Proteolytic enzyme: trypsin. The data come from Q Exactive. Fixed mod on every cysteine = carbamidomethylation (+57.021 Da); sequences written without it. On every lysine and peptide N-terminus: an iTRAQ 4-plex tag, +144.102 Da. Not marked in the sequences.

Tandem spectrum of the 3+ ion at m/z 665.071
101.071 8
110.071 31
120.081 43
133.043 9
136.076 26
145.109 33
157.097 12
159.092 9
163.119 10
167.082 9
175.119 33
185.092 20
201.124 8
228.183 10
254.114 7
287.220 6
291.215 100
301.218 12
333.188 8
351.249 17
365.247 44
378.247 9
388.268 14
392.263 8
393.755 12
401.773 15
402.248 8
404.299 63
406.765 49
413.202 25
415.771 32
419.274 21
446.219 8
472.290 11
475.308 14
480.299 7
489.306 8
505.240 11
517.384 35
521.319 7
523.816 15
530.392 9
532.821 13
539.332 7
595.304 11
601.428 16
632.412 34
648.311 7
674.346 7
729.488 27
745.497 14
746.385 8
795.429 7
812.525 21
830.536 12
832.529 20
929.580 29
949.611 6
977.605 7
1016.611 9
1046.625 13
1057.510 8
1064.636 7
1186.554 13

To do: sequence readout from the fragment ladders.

For the precursor at m/z 665.071 in charge state 3+, the neutral mass is 1992.191 Da.

The y-ion series, read from the C-terminus, with a start of 19.018 (water plus a proton):
y1 291.215: +272.197 = K(+144.10)
y2 404.299: +113.084 = L/I
y3 517.384: +113.085 = L/I
y4 632.412: +115.028 = D
y5 745.497: +113.085 = L/I
y6 832.529: +87.032 = S
y7 929.580: +97.051 = P
y8 1016.611: +87.031 = S
How far from the last y ion to MH+? 976.59 = a gap, left open

b ladder as read from the N-terminus, with a proton (1.007) as the base:
b2 530.392: +529.385 = a mass that would fit K(+144.10) + L/I, after taking off the terminal +144.10
b3 601.428: +71.036 = A
b4 729.488: +128.060 = Q
b5 830.536: +101.048 = T
b6 977.605: +147.069 = F
b7 1064.636: +87.031 = S

These steps get as far as [529.385]AQTFSPSLDLLK, leaving the gaps open. Read L as L or I.

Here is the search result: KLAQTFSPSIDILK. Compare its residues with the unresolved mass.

The gap of 529.385 is (itraq4)-K(itraq4)L, calculated 529.383.
Total: 1992.198 Da calculated, 1992.191 Da from the precursor.

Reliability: 99%
Ions assigned:
291.215: y1
404.299: y2
517.384: y3
632.412: y4
745.497: y5
832.529: y6
929.580: y7
1016.611: y8
530.392: b2
601.428: b3
301.218: b3 2+
729.488: b4
365.247: b4 2+
830.536: b5
415.771: b5 2+
977.605: b6
489.306: b6 2+
1064.636: b7
532.821: b7 2+
812.525: b5-H2O
406.765: b5-H2O 2+
480.299: b6-H2O 2+
1046.625: b7-H2O
523.816: b7-H2O 2+
949.611: a6
157.097: SP-CO internal
167.082: SP-H2O internal
185.092: SP internal
201.124: SI internal
413.202: PSID internal
101.071: imm(Q)
120.081: imm(F)
145.109: cleaved tag